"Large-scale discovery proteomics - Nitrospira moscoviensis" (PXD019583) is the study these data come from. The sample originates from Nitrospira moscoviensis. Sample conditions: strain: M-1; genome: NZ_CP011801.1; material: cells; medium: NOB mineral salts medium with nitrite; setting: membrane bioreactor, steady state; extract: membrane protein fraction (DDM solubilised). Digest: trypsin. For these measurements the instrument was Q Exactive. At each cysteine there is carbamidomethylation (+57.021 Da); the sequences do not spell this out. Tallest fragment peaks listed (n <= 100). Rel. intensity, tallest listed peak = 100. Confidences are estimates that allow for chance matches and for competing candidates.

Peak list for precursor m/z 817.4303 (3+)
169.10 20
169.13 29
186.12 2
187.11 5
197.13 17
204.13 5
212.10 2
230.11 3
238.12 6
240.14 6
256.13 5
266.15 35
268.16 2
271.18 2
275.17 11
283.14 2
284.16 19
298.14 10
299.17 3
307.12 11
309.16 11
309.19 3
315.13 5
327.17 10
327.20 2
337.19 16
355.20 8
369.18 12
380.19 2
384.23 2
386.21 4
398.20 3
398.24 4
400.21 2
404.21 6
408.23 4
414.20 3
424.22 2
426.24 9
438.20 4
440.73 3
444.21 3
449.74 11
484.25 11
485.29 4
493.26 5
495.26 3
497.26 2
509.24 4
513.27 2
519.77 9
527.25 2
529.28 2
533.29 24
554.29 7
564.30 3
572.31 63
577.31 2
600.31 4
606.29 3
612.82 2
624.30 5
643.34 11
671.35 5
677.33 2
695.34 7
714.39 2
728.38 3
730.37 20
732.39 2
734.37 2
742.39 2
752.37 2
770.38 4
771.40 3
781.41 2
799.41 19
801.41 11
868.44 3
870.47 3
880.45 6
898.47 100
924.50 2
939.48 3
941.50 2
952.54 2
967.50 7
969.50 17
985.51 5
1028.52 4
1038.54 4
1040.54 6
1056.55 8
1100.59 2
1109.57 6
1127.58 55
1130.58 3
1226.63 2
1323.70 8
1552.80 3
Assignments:
169.10 AP internal
169.13 PV-CO internal
186.12 y2-H2O
187.11 y2-NH3
197.13 PV internal
204.13 y2
212.10 SAA-H2O internal
230.11 SAA internal
238.12 PAS-H2O internal
240.14 AAP internal
256.13 PAS internal
266.15 PVS-H2O internal
268.16 APV internal
275.17 y3
284.16 PVS internal
298.14 PAE internal
299.17 AGAV internal
315.13 DAGA internal
327.17 SAAP internal
355.20 APVS internal
369.18 APAE internal
386.21 y4-H2O
400.21 b8++
404.21 y4
424.22 PASAP internal
440.73 b9-H2O++
449.74 b9++
484.25 b10-H2O++
485.29 b4
493.26 b10++
495.26 PASAPA internal
519.77 b11-H2O++
554.29 y6-H2O
564.30 b12++
572.31 y6
600.31 b5
612.82 b13++
643.34 y7
671.35 b6
728.38 b7
730.37 y8
732.39 b16-H2O++
781.41 b8-H2O
799.41 b8
801.41 y9
967.50 b10-H2O
969.50 y11
985.51 b10
1038.54 b11-H2O
1040.54 y12
1056.55 b11
1109.57 b12-H2O
1127.58 b12
1226.63 y14
1323.70 b14
1552.80 b17
Sequence: KAWVDAGAVSAAPVSAAPASAPAEAGK, probability 99%
PTMs: none; Elemental formula: C108H172N30O35; Explained intensity: 66%; Cleavages seen: 21 of 26; Neutral mass: 2449.269 Da